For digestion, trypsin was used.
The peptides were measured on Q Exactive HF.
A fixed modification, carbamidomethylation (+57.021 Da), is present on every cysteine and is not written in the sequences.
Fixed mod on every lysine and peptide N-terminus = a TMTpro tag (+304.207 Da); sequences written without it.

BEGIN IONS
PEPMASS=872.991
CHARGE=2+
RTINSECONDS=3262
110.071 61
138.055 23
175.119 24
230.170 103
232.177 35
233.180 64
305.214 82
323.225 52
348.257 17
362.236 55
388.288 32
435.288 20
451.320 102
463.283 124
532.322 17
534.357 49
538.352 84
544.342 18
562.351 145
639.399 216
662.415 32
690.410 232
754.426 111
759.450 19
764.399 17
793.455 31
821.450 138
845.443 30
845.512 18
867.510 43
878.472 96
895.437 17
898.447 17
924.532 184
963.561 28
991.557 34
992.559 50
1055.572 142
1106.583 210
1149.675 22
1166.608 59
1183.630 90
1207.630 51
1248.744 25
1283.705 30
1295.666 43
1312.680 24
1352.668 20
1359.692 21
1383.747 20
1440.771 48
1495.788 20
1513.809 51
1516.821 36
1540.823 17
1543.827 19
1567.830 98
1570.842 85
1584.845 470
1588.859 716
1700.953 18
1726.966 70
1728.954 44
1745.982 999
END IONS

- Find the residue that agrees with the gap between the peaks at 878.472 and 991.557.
  Gap of 113.085 observed, consistent with residue mass 113.084 for leucine or isoleucine (L/I).

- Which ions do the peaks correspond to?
  690.410 -> b4; 639.399 -> y3; 1106.583 -> b8; 924.532 -> y6; 562.351 -> b3; 1055.572 -> y7; 821.450 -> b5; 463.283 -> b2; 754.426 -> y4; 451.320 -> y1; 878.472 -> b6; 1183.630 -> y8; 538.352 -> y2; 305.214 -> intact tag; 1166.608 -> y8-17; 362.236 -> b1; 1207.630 -> b9; 534.357 -> a3; 867.510 -> y5; 991.557 -> b7; 662.415 -> a4; 793.455 -> a5; 963.561 -> a7; 435.288 -> a2; 1383.747 -> y10; 544.342 -> b3-18

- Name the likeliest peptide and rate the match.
  GTVQMGLDTSK
Match probability: 99%

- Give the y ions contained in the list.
  y1, y2, y3, y4, y5, y6, y7, y8 and y10.